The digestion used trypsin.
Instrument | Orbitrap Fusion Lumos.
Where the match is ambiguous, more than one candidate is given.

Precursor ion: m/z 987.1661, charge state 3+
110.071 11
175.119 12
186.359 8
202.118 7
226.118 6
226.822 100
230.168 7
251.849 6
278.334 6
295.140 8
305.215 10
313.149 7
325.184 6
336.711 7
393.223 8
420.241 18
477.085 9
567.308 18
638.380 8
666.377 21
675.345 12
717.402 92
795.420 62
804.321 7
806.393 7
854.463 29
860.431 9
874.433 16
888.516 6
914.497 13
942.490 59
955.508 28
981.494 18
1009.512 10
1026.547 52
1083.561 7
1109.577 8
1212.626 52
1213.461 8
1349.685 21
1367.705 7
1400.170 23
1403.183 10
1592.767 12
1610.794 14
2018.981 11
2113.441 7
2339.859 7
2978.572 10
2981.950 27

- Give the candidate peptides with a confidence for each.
  (tmtpro)-DFVEFPSQINEHWATHPQVFAR (prob. 0.99)

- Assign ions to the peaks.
  717.402 = y6; 795.420 = b4; 942.490 = b5; 1212.626 = y10; 1026.547 = y9; 854.463 = y7; 955.508 = y8; 666.377 = b3; 1349.685 = y11; 981.494 = precursor-NH3+++; 420.241 = b1; 567.308 = b2; 874.433 = b12++; 1610.794 = b11; 914.497 = a5; 675.345 = y11++; 175.119 = y1; 1592.767 = y13; 110.071 = immonium H; 305.215 = whole tag; 295.140 = int. PSQ-H2O; 638.380 = a3; 393.223 = y3; 1367.705 = b9; 313.149 = int. PSQ; 226.118 = int. PQ; 325.184 = int. PQV

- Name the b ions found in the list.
  b1, b2, b3, b4, b5, b9, b11 and b12.

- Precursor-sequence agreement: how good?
  Taking 987.1652 as the calculated m/z, the error equals +0.9 ppm.

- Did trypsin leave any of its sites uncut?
  No, none.